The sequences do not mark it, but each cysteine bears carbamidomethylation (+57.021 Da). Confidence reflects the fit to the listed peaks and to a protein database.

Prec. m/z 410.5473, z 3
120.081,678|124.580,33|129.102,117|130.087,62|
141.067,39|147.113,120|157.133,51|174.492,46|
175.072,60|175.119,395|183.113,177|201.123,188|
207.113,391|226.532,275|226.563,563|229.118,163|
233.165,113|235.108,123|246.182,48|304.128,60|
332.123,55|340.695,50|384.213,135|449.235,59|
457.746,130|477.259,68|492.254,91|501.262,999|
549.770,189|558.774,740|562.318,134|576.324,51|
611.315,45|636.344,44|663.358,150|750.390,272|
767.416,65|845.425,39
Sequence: LDSFSSVYRR (0.99)
PTMs: none
Molecular formula: C54H84N16O17
Calculated mass: 1228.6200 Da
Precursor error: +0.0 ppm
Cleavages seen: 6 of 9
Precursor neutral mass: 1228.620 Da
Peak identities: 175.119 [y1] | 340.695 [y5++] | 767.416 [y6] | 384.213 [y6++] | 457.746 [y7++] | 501.262 [y8++] | 558.774 [y9++] | 229.118 [b2] | 477.259 [y3-NH3] | 576.324 [y4-NH3] | 663.358 [y5-NH3] | 750.390 [y6-NH3] | 449.235 [y7-NH3++] | 492.254 [y8-H2O++] | 549.770 [y9-H2O++] | 201.123 [a2] | 175.072 [int SS] | 207.113 [int SF-CO] | 235.108 [int SF] | 120.081 [F immonium]

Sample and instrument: Sample source (organism): Fomitopsis pinicola. Digestion of the proteins employed trypsin. The peptides were measured on Orbitrap Exploris 480.